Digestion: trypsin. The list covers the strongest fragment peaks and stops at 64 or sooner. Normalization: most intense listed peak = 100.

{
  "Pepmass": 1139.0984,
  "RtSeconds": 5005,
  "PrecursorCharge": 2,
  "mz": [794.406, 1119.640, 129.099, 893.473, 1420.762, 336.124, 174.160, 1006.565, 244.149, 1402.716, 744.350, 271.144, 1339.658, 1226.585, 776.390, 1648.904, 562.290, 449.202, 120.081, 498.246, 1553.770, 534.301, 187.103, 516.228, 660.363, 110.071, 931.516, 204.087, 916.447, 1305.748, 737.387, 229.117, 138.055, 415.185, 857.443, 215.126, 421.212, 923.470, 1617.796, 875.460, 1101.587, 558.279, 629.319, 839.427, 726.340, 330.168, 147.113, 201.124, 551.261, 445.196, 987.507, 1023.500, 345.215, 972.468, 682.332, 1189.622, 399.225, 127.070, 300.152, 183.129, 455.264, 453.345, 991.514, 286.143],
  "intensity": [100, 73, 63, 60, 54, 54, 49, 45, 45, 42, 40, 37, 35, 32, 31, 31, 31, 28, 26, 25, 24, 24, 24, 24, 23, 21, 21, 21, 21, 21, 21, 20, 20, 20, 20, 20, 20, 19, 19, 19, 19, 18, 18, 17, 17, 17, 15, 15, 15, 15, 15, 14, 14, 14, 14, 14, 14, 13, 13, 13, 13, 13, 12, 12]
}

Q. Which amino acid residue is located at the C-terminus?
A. K = lysine.

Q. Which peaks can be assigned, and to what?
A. 147.113 (y1) | 345.215 (y3) | 737.387 (y7) | 794.406 (y8) | 893.473 (y9) | 1006.565 (y10) | 1119.640 (y11) | 1305.748 (y13) | 1420.762 (y14) | 1648.904 (y16) | 300.152 (b3) | 415.185 (b4) | 516.228 (b5) | 629.319 (b6) | 744.350 (b7) | 857.443 (b8) | 972.468 (b9) | 562.290 (y5-NH3) | 776.390 (y8-H2O) | 875.460 (y9-H2O) | 726.340 (b7-H2O) | 839.427 (b8-H2O) | 330.168 (int LDT) | 445.196 (int DLDT) | 120.081 (imm F)

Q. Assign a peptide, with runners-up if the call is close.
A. {"ADLDTLDIDSVLLVGGTSFTPK": "99%"}

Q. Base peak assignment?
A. Peak m/z 794.406 -> y8: the last 8 residues (GGTSFTPK), charge 1+.